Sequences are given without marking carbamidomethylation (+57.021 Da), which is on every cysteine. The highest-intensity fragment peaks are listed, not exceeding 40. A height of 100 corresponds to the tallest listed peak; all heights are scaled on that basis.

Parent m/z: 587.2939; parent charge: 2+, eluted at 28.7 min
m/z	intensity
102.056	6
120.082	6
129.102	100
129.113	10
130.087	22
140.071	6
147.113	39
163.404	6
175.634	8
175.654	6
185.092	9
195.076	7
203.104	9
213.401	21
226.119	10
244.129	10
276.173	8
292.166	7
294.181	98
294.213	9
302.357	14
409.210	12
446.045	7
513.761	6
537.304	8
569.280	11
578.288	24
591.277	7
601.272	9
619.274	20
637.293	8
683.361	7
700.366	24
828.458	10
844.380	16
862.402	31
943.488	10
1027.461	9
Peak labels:
147.113 → y(1) +K
294.181 → y(2) +F
409.210 → y(3) +D
537.304 → y(4) +K
700.366 → y(5) +Y
828.458 → y(6) +K
943.488 → y(7) +D
129.102 → y(1)-H2O
130.087 → y(1)-NH3
276.173 → y(2)-H2O
513.761 → y(8)-H2O^2+
619.274 → b(5)-H2O
862.402 → b(7)-H2O
102.056 → a(1)
203.104 → a(2)
578.288 → precursor-H2O^2+
244.129 → internal DK
292.166 → internal KY
120.082 → immonium F
Likeliest peptide: ETDKYKDFK [0.99]
Formula: C53H80N12O18
Mass error: +1.6 ppm
Cleavages seen: 7 of 8
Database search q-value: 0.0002
Protein: 2-oxoglutarate dehydrogenase, mitochondrial (KGD1, P20967)
Taxon: Saccharomyces cerevisiae
Precursor neutral mass: 1172.573 Da
Residues the ladder does not order: E1-T2

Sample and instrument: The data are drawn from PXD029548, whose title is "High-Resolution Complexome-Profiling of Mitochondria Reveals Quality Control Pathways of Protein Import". The sample was prepared from Saccharomyces cerevisiae. Complexome profiling of yeast mitochondria: digitonin-solubilised mitochondrial protein assemblies were separated by blue native gel electrophoresis, the gel lane was cryo-sliced into 0.3 mm slices and each slice was analysed by quantitative LC-MS to build abundance-mass profiles for the mitochondrial proteome. The profiles were used to find assemblies and quality-control factors at the protein import gate. Experimental condition: material: isolated mitochondria; extract: digitonin-solubilised protein complexes, blue native gel slice; fraction: gel slice 113. Protease: trypsin. The data come from Orbitrap Exploris 480.